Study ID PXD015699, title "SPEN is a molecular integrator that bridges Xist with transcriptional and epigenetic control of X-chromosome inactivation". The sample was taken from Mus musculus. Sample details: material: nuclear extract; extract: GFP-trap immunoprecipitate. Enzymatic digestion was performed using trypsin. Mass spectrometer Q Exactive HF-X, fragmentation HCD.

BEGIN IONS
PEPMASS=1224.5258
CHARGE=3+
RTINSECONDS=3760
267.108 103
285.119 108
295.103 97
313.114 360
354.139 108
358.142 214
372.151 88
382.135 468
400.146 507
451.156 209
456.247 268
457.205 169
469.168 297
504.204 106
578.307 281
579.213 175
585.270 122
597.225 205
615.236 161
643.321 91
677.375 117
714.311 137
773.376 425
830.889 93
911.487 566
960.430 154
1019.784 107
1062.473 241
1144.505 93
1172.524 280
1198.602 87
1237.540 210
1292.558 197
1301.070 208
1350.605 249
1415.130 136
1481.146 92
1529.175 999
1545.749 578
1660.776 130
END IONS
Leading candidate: [Gln->pyro-Glu]-QGSGSSQPMEVQEGYGFGSDDPYSSAEPHVSGMKR
Match confidence: 0.90
Formula: C154H227N43O58S2; Precursor error: -0.6 ppm; Bonds covered: 16 of 34; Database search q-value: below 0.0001; Neutral mass: 3670.556 Da
Fragment annotation: y5+ at 578.31, y6+ at 677.38, y8+ at 911.49, y8++ at 456.25, y11+ at 1198.60, y12++ at 643.32, y14+ at 1545.75, y14++ at 773.38, y15+ at 1660.78, y15++ at 830.89, y18++ at 960.43, y20++ at 1062.47, y22++ at 1172.52, y24++ at 1301.07, y25++ at 1350.61, y26++ at 1415.13, y28++ at 1529.18, b4+ at 313.11, b5+ at 400.15, b7+ at 615.24, y24-NH3++ at 1292.56, b4-H2O+ at 295.10, b5-H2O+ at 382.14, b6-H2O+ at 469.17, b7-H2O+ at 597.23, a4+ at 285.12, a5+ at 372.15, int. PME at 358.14, int. PMEVQ at 585.27, int. PMEVQE at 714.31